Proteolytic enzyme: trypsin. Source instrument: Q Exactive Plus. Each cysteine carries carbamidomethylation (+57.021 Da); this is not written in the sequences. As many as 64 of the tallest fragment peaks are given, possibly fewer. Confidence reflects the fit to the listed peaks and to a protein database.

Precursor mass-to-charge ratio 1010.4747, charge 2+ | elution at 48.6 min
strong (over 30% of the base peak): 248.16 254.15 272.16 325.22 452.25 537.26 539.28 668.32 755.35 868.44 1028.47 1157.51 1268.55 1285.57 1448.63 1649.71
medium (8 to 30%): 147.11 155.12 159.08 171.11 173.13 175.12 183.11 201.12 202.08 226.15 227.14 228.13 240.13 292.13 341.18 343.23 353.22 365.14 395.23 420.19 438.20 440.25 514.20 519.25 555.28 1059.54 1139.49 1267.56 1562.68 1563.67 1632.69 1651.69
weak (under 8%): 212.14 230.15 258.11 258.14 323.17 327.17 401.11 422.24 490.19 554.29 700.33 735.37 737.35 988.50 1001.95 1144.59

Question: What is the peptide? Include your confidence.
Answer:
* LGTVSNYQECLSESGFTK | 0.99

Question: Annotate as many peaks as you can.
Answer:
y1 147.11
internal-GT 159.08
b2 171.11
internal-TV-CO 173.13
internal-TV-H2O 183.11
internal-TV 201.12
internal-SN 202.08
y2-H2O 230.15
internal-GTV-H2O 240.13
y2 248.16
b3-H2O 254.15
internal-QE 258.11
internal-GTV 258.14
b3 272.16
internal-YQ 292.13
b4-H2O 353.22
internal-SNY 365.14
y3 395.23
b5-H2O 440.25
y4 452.25
internal-ECLS 490.19
y5 539.28
b6-H2O 554.29
b6-NH3 555.28
y6 668.32
y7-H2O 737.35
y7 755.35
y8 868.44
parent-NH3++ 1001.95
y9 1028.47
y10 1157.51
y11-H2O 1267.56
y11-NH3 1268.55
y11 1285.57
y12 1448.63
y13 1562.68
y13 isotope 1563.67
y14-NH3 1632.69
y14 1649.71

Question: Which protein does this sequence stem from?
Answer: Methyltransferase domain-containing protein (PTTT1_LOCUS10977, A0A8J9S2A7), residues 200 to 217.

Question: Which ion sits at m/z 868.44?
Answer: The ion y8 accounts for m/z 868.44: the last 8 residues (LSESGFTK), charge 1+.

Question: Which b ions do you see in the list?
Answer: b2 and b3.

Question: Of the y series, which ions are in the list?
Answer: y1, y2, y3, y4, y5, y6, y7, y8, y9, y10, y11, y12, y13 and y14.